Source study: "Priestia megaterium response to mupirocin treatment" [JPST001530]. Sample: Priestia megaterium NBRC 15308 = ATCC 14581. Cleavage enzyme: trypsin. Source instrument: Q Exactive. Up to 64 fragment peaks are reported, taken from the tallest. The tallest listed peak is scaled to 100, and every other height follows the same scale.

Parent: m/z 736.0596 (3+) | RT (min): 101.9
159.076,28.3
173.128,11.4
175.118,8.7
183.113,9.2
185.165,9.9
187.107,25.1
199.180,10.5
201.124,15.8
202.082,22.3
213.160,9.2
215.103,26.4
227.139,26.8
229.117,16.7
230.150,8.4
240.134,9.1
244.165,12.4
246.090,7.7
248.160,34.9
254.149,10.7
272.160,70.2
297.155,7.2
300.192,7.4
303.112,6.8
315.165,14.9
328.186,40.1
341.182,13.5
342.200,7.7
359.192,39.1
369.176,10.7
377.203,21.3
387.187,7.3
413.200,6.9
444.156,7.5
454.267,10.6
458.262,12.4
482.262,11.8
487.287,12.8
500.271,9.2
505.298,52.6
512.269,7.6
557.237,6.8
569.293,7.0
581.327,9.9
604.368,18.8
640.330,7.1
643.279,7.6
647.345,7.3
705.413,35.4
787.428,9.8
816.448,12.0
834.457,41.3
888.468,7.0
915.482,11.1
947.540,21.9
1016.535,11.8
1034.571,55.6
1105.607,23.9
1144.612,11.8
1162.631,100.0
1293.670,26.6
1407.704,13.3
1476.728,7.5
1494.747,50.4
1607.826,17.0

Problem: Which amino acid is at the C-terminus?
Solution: Lysine (K)

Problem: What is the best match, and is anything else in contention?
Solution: TGILDVLSNMGASIETVKETK
Confidence in the match: firm

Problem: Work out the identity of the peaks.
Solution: 248.160 y2 | 377.203 y3 | 505.298 y4 | 604.368 y5 | 705.413 y6 | 834.457 y7 | 947.540 y8 | 1034.571 y9 | 1105.607 y10 | 1162.631 y11 | 1293.670 y12 | 647.345 y12^2 | 1407.704 y13 | 1494.747 y14 | 1607.826 y15 | 159.076 b2 | 272.160 b3 | 500.271 b5 | 915.482 b18^2 | 230.150 y2-18 | 359.192 y3-18 | 487.287 y4-18 | 816.448 y7-18 | 1144.612 y11-18 | 1476.728 y14-18 | 254.149 b3-18 | 482.262 b5-18 | 581.327 b6-18 | 244.165 a3 | 173.128 internal-LS-28 | 183.113 internal-LS-18 | 185.165 internal-VL-28 | 187.107 internal-DV-28 | 201.124 internal-LS | 202.082 internal-SN | 213.160 internal-VL | 215.103 internal-DV | 229.117 internal-LD | 246.090 internal-NM | 297.155 internal-LSN-18 | 300.192 internal-VLS | 303.112 internal-NMG | 315.165 internal-LSN | 328.186 internal-LDV | 342.200 internal-ILD | 458.262 internal-ETVK